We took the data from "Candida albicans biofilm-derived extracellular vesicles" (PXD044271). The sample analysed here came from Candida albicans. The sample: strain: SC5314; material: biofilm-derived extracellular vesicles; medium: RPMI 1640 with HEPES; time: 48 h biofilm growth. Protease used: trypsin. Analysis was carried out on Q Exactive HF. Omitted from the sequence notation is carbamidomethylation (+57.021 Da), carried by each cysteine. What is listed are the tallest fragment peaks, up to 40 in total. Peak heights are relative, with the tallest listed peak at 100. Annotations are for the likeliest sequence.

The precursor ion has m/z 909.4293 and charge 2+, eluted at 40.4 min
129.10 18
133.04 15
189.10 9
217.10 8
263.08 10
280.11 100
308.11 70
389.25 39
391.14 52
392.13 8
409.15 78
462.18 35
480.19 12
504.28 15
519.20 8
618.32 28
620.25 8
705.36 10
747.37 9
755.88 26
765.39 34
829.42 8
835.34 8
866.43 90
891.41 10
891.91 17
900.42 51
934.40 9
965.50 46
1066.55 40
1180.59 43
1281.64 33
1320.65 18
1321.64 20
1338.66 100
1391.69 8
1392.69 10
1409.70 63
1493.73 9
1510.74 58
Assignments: y4 at 389.25; y5 +D at 504.28; y6 +N at 618.32; y7 +F at 765.39; y8 +T at 866.43; y9 +V at 965.50; y10 +T at 1066.55; y11 +N at 1180.59; y12 +T at 1281.64; y13 +G at 1338.66; y14 +A at 1409.70; y14²⁺ at 705.36; y15 +T at 1510.74; y15²⁺ at 755.88; y16²⁺ +F at 829.42; b2 +CF at 308.11; b3 +T at 409.15; b4 +A at 480.19; y1-H2O at 129.10; y7-H2O at 747.37; y13-H2O at 1320.65; y13-NH3 at 1321.64; y14-H2O at 1391.69; y15-NH3 at 1493.73; b3-H2O at 391.14; b4-H2O at 462.18; b5-H2O at 519.20; b6-H2O at 620.25; b8-H2O at 835.34; b9-H2O at 934.40; a1 at 133.04; a2 at 280.11; precursor-H2O²⁺ at 900.42; y14-H2O+i at 1392.69
Best match: CFTAGTNTVTFNDGGKK (secure, 99%)
Cleavages seen: 13 of 16
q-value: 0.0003
Protein's organism: Candida albicans
Measured neutral mass: 1816.844 Da